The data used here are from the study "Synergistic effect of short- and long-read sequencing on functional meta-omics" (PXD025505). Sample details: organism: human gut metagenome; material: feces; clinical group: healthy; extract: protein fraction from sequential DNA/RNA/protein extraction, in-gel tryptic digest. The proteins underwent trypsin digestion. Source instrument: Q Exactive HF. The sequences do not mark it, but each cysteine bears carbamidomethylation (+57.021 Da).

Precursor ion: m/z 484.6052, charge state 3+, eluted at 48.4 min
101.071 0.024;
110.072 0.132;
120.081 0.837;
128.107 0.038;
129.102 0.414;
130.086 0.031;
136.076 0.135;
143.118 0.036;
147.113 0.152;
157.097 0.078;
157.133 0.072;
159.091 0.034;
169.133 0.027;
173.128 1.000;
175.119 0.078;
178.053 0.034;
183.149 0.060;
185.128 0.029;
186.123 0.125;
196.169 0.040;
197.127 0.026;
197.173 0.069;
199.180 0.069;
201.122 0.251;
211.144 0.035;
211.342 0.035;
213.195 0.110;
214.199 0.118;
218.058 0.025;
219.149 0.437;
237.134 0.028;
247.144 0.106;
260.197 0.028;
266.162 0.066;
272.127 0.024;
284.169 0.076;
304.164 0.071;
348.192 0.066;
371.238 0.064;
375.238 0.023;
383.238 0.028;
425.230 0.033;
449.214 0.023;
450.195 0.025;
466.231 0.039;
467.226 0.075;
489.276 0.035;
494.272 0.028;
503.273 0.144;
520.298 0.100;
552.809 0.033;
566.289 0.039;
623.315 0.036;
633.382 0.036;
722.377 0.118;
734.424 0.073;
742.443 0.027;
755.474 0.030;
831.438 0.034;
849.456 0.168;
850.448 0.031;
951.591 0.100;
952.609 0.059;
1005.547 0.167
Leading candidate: SLFVGVDTIHVHK, probability 0.99
Mods: none
Mass error: +0.4 ppm
Cleavage: one end was not made by the enzyme
Order not fixed by the main ion series: S1-L2, G5-V6
Assigned peaks: 110.07: Imm-H, 120.08: Imm-F, 129.10: y1-H2O, 130.09: y1-NH3, 147.11: y1, 157.10: int(VG), 173.13: a2, 201.12: b2, 219.15: int(FV-CO), 237.13: int(HV), 247.14: int(FV), 266.16: y2-H2O, 284.17: y2, 304.16: int(FVG), 348.19: b3, 383.24: y3, 425.23: y7²⁺, 467.23: int(DTIH), 494.27: y9-H2O²⁺, 503.27: y9²⁺, 520.30: y4, 552.81: y10²⁺, 633.38: y5, 734.42: y6, 831.44: y7-H2O, 849.46: y7, 1005.55: y9